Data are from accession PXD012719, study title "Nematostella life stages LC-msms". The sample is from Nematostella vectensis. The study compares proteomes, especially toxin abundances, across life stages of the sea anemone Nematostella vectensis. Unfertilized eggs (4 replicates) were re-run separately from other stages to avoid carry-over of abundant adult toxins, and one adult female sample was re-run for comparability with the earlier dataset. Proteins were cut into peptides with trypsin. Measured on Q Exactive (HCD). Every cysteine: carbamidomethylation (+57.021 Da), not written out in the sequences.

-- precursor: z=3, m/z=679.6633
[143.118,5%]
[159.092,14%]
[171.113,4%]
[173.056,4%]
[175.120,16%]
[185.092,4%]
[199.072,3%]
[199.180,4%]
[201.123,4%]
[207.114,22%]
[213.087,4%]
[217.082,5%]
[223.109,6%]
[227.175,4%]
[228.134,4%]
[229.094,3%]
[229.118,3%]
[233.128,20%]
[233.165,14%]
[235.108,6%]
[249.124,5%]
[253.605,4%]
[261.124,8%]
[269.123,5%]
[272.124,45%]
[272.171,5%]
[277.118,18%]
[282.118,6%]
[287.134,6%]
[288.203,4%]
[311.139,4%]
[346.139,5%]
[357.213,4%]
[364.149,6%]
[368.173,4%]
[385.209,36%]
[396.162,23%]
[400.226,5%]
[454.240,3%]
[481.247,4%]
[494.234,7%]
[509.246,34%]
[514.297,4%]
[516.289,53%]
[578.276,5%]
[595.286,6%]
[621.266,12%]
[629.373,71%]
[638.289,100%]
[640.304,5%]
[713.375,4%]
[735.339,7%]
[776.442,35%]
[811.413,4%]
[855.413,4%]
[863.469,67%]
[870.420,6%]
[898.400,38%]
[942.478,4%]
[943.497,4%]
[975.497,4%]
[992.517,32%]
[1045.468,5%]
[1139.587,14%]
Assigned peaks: 175.120 [y1] | 199.072 [ES-H2O internal] | 207.114 [SF-CO internal] | 217.082 [ES internal] | 228.134 [NL internal] | 229.094 [NN internal] | 233.128 [PY-CO internal] | 235.108 [SF internal] | 249.124 [FE-CO internal] | 261.124 [PY internal] | 277.118 [FE internal] | 282.118 [b2] | 288.203 [y2] | 311.139 [b5-NH3(2+)] | 346.139 [FES-H2O internal] | 364.149 [FES internal] | 368.173 [b6(2+)] | 396.162 [b3] | 494.234 [HNLE internal] | 509.246 [b4] | 516.289 [y4] | 621.266 [b5-NH3] | 629.373 [y5] | 638.289 [b5] | 735.339 [b6] | 776.442 [y6] | 863.469 [y7] | 898.400 [b7] | 975.497 [y8-NH3] | 992.517 [y8] | 1045.468 [b8] | 1139.587 [y9]
Leading candidate: [+43.0058]-THNLEPYFESFINNLR
Confidence: fairly high, 85%
Other contenders: something unlisted, very low, 15%
Calculated mass: 2035.9752 Da | Precursor error: -3.5 ppm | Matched intensity: 74% | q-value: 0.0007 | Species: Homo sapiens | Measured neutral mass: 2035.968 Da | Stretches of unproven order: T1-H2